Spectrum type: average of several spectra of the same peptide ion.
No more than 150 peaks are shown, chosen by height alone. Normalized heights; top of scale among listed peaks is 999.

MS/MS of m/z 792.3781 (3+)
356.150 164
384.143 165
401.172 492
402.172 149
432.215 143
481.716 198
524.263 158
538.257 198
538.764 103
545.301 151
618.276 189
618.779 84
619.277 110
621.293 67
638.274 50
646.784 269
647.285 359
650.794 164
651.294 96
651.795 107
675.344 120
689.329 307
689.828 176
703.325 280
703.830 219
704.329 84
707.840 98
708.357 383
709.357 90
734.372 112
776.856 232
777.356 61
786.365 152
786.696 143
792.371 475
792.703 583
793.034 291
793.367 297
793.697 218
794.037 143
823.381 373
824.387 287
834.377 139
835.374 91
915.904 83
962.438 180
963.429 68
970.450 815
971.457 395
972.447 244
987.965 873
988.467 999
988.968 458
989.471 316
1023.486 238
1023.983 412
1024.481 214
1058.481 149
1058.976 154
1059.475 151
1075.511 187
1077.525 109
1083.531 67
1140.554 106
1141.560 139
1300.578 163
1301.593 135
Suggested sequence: SGGQAPGGHNVIC[Carbamidomethyl]GIFDYLQER - high, 99%
Matched intensity: 88%; Cleavages seen: 11 of 21
Peaks accounted for: 432.215: y3, 545.301: y4, 708.357: y5, 823.381: y6, 970.450: y7, 1083.531: y8, 1140.554: y9, 1300.578: y10, 650.794: y10++, 987.965: y17++, 1023.486: y18++, 401.172: b5, 962.438: b11, 481.716: b11++, 1075.511: b12, 538.257: b12++, 618.276: b13++, 646.784: b14++, 703.325: b15++, 776.856: b16++, 834.377: b17++, 915.904: b18++, 972.447: b19++, 384.143: b5-NH3, 1058.481: b12-NH3, 638.274: b14-NH3++, 963.429: b19-H2O++, 786.365: prec-H2O+++, 792.371: prec+++, 402.172: b5 iso1, 538.764: b12++ iso1, 618.779: b13++ iso1, 619.277: b13++ iso2, 647.285: b14++ iso1, 651.294: y10++ iso1, 651.795: y10++ iso2, 703.830: b15++ iso1, 704.329: b15++ iso2, 709.357: y5 iso1, 777.356: b16++ iso1, 786.696: prec-H2O+++ iso1, 792.703: prec+++ iso1, 793.034: prec+++ iso2, 793.367: prec+++ iso3, 824.387: y6 iso1, 971.457: y7 iso1, 988.467: y17++ iso1, 988.968: y17++ iso2, 989.471: y17++ iso3, 1023.983: y18++ iso1, 1024.481: y18++ iso2, 1059.475: b12-NH3 iso1, 1141.560: y9 iso1, 1301.593: y10 iso1

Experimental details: This sample is of Zea mays origin. Which fragmentation method? CID.